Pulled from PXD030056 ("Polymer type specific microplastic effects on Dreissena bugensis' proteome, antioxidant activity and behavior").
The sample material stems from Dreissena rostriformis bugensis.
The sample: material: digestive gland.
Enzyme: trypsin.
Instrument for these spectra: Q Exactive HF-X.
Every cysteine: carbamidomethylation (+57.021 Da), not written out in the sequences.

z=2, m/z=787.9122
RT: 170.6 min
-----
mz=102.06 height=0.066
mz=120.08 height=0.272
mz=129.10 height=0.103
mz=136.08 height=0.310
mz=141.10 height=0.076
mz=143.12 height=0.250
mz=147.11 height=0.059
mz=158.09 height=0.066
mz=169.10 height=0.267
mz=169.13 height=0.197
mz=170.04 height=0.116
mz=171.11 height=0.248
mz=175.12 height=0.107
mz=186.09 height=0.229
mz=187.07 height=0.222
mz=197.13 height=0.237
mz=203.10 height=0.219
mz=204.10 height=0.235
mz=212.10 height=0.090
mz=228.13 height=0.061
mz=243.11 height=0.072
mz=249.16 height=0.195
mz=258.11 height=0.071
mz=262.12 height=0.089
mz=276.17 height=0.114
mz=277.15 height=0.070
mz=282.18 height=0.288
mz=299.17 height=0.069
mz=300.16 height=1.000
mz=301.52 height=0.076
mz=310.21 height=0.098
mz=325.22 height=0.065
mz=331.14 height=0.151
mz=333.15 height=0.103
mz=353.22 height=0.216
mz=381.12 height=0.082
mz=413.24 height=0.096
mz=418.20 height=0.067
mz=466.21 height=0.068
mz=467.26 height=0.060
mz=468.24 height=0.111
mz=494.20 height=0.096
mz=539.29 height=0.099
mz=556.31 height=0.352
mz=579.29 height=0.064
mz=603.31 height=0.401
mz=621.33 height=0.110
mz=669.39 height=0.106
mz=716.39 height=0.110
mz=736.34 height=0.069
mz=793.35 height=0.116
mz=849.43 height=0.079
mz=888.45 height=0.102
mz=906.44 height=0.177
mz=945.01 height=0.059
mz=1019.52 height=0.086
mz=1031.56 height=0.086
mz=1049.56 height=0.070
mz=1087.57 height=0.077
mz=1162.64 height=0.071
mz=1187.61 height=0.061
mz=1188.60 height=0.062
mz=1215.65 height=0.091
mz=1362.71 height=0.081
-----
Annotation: 204.10 is y2 +NA, 556.31 is y6, 669.39 is y7 +I, 171.11 is b2 +GI, 300.16 is b3 +E, 413.24 is b4 +I, 736.34 is b6 +YC, 793.35 is b7 +G, 906.44 is b8 +I, 1019.52 is b9 +I, 1187.61 is b11 +PA, 186.09 is y2-H2O, 187.07 is y2-NH3, 258.11 is y3-NH3, 539.29 is y6-NH3, 143.12 is a2, 282.18 is int IPA, 299.17 is int LAN, 331.14 is int CGI, 353.22 is int PALA, 381.12 is int YCG, 467.26 is int PALAN, 102.06 is immonium E, 136.08 is immonium Y, 1188.60 is b11 13C
Proposed peptide: GIEIYCGIIPALANA [secure, 99%]
Chemical formula: C71H115N17O21S; Calculated monoisotopic mass: 1573.8174 Da; Error: -4.8 ppm; Share of listed intensity explained: 51%; Backbone bonds with an ion: 9 of 14; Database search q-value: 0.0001; Neutral mass: 1573.810 Da; Order taken from the database: G1-I2, Y5-C6, P10-A11, L12-A13, N14-A15